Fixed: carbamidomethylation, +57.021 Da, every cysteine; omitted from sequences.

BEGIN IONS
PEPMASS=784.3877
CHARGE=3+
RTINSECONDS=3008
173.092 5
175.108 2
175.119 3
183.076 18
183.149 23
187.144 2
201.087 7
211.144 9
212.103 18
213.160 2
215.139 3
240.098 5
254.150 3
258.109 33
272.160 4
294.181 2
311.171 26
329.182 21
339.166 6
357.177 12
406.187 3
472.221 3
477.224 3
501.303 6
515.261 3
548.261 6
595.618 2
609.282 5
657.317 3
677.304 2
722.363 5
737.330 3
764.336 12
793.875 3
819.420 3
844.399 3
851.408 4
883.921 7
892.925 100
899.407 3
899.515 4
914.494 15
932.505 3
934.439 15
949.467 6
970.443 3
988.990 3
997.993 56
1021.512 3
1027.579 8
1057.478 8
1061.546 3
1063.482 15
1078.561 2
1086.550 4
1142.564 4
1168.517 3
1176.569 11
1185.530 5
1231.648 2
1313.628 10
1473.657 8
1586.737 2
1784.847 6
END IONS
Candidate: EAGVPIPTLCHLEGISEAAACR - 99%
Chemical formula: C99H163N29O33S2
Precursor error: +0.1 ppm
Matched intensity: 76%
Cleavages seen: 18 of 21
Taxon: Synechocystis sp.
Stretches of unproven order: E1-A2, G14-I15, A20-C21
Annotation:
- y1, 175.119
- y3, 406.187
- y4, 477.224
- y5, 548.261
- y6, 677.304
- y7, 764.336
- y9, 934.439
- y10, 1063.482
- y11, 1176.569
- y12, 1313.628
- y12^2, 657.317
- y13, 1473.657
- y13^2, 737.330
- y14, 1586.737
- y14^2, 793.875
- y15^2, 844.399
- y16, 1784.847
- y16^2, 892.925
- y17^2, 949.467
- y18^2, 997.993
- b2, 201.087
- b3, 258.109
- b4, 357.177
- y16-H2O^2, 883.921
- y18-H2O^2, 988.990
- b2-H2O, 183.076
- b3-H2O, 240.098
- b4-H2O, 339.166
- a2, 173.092
- a4, 329.182
- int PI-CO, 183.149
- int TL-CO, 187.144
- int PI, 211.144
- int TL, 215.139
- int GVP, 254.150
- int PTLC, 472.221
- int PTLCH, 609.282
- int PTLCHL, 722.363

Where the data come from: Taxon: Synechocystis sp. PCC 6803 substr. GT-I. The sample: strain: PCC 6803 substrain GT-I; material: cells; medium: BG-11; setting: turbidostat photobioreactor, artificial day-night light regime, 7% CO2. Cleavage enzyme: trypsin. The peptide ions were fragmented by HCD; the mass spectrometer was Q Exactive HF.